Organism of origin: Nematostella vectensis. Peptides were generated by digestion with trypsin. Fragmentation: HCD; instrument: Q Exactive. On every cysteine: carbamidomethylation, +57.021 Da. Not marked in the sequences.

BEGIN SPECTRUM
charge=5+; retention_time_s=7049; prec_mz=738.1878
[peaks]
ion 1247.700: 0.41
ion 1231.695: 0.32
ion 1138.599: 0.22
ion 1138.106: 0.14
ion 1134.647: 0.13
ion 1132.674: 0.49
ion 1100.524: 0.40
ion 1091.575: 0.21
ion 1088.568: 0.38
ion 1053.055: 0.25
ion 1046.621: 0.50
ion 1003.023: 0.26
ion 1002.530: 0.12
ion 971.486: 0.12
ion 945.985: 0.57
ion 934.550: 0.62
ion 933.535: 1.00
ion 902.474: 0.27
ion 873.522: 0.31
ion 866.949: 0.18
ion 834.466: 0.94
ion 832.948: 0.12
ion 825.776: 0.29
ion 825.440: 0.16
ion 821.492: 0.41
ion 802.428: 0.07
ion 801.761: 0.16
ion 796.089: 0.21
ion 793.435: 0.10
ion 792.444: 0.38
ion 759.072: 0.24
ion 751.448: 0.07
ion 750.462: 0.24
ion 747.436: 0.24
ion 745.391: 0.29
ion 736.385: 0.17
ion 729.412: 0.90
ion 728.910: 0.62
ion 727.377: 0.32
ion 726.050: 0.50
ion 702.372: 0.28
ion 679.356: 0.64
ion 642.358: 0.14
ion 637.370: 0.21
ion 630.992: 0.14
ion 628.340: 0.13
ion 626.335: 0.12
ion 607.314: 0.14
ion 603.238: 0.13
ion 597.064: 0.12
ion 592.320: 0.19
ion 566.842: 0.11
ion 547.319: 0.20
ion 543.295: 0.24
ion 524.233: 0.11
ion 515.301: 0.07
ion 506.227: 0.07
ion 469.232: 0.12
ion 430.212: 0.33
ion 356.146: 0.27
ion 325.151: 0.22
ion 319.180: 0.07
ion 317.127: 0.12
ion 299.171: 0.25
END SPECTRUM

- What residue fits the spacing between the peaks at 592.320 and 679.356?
  The residue mass of serine (S) is 87.032, which matches the gap of 87.036.

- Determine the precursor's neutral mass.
  3685.903 Da, calculated as (m/z − 1.00728) × 5.

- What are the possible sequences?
  #1 MSKPVTTPEEIAQVATISANGDKNIGELISSAMKR (0.99)

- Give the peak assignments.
  m/z 679.356: y6
m/z 945.985: y18++
m/z 726.050: y21+++
m/z 1100.524: b10
m/z 1088.568: y21++
m/z 792.444: y7
m/z 727.377: b7-H2O
m/z 745.391: b7
m/z 825.776: y24+++ M+1
m/z 702.372: y20+++
m/z 356.146: internal PEE
m/z 902.474: y17++
m/z 1003.023: y19++ M+1
m/z 299.171: internal AQV
m/z 1053.055: y20++
m/z 543.295: b5
m/z 759.072: y22+++
m/z 1138.599: y22++ M+1
m/z 1091.575: y10
m/z 592.320: y5
m/z 866.949: y16++
m/z 801.761: y23+++
m/z 825.440: y24+++
m/z 630.992: y18+++
m/z 1138.106: y22++
m/z 607.314: b11++
m/z 971.486: b9
m/z 626.335: b6-H2O
m/z 469.232: internal PEEI
m/z 1002.530: y19++
m/z 515.301: a5
m/z 319.180: a3

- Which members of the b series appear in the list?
  b5, b7, b9, b10 and b11.